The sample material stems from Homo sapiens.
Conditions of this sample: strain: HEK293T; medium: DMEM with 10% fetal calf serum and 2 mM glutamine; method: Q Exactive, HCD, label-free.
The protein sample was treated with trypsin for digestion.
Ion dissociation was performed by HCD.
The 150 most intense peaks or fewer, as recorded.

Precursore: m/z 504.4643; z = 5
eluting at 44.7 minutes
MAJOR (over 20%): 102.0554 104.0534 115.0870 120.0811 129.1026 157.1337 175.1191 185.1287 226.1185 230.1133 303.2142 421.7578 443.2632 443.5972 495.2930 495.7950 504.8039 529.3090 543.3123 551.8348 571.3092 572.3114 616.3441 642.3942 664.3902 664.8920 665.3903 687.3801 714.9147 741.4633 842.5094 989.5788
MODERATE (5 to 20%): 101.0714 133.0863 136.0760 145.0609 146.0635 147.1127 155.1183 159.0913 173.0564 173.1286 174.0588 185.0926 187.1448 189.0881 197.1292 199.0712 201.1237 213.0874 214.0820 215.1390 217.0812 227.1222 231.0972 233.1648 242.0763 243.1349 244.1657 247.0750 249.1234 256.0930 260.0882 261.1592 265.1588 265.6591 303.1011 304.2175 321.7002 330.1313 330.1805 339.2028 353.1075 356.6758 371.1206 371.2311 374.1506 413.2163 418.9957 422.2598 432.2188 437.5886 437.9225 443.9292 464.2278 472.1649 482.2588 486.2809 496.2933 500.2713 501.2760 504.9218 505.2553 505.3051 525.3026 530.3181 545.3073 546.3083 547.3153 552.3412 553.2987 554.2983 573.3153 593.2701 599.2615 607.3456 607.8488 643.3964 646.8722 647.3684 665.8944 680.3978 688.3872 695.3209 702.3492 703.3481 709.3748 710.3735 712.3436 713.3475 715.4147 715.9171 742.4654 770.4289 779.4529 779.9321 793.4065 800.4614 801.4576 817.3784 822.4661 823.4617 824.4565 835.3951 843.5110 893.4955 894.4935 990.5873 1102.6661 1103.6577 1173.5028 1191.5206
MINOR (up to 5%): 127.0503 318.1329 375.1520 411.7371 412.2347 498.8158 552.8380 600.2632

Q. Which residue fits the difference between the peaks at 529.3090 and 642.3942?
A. With a residue mass of 113.0841, leucine or isoleucine (L/I) matches the gap of 113.0852.

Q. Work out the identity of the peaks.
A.
- 175.1191: y1
- 303.2142: y2
- 529.3090: y4
- 265.1588: y4^2
- 642.3942: y5
- 321.7002: y5^2
- 741.4633: y6
- 842.5094: y7
- 421.7578: y7^2
- 989.5788: y8
- 495.2930: y8^2
- 1102.6661: y9
- 551.8348: y9^2
- 664.3902: y11^2
- 443.2632: y11^3
- 714.9147: y12^2
- 371.2311: b3
- 500.2713: b4
- 571.3092: b5
- 702.3492: b6
- 817.3784: b7
- 1191.5206: b11
- 607.3456: y10-NH3^2
- 770.4289: y13-H2O^2
- 482.2588: b4-H2O
- 553.2987: b5-H2O
- 1173.5028: b11-H2O
- 543.3123: a5
- 127.0503: int(GS-H2O)
- 145.0609: int(GS)
- 173.0564: int(DG)
- 173.1286: int(TV-CO)
- 189.0881: int(SE-CO)
- 199.0712: int(SE-H2O)
- 201.1237: int(TV)
- 213.0874: int(ET-H2O)
- 215.1390: int(IE-CO)
- 217.0812: int(SE)
- 226.1185: int(PQ)
- 231.0972: int(ET)
- 233.1648: int(LF-CO)
- 242.0763: int(DGS-H2O)
- 243.1349: int(IE)
- 247.0750: int(MD)
- 249.1234: int(FT)
- 260.0882: int(DGS)
- 261.1592: int(LF)
- 330.1313: int(EEA)
- 339.2028: int(PQL)
- 375.1520: int(GSET)
- 101.0714: immonium Q
- 102.0554: immonium E
- 104.0534: immonium M
- 120.0811: immonium F
- 227.1222: int(PQ) M+1
- 265.6591: y4^2 M+1
- 304.2175: y2 M+1
- 422.2598: y7^2 M+1
- 443.5972: y11^3 M+1
- 443.9292: y11^3 M+2
- 495.7950: y8^2 M+1
- 496.2933: y8^2 M+2
- 501.2760: b4 M+1
- 552.3412: y9^2 M+1
- 552.8380: y9^2 M+2
- 554.2983: b5-H2O M+1
- 572.3114: b5 M+1
- 573.3153: b5 M+2
- 607.8488: y10-NH3^2 M+1
- 643.3964: y5 M+1
- 664.8920: y11^2 M+1
- 665.3903: y11^2 M+2
- 665.8944: y11^2 M+3
- 703.3481: b6 M+1
- 715.4147: y12^2 M+1
- 715.9171: y12^2 M+2
- 742.4654: y6 M+1
- 843.5110: y7 M+1
- 990.5873: y8 M+1

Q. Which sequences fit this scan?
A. KIEEAMDGSETPQLFTVLPEKR
Certainty: 99%

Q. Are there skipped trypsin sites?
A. No cut occurred after K1 and K21, so the count is 2.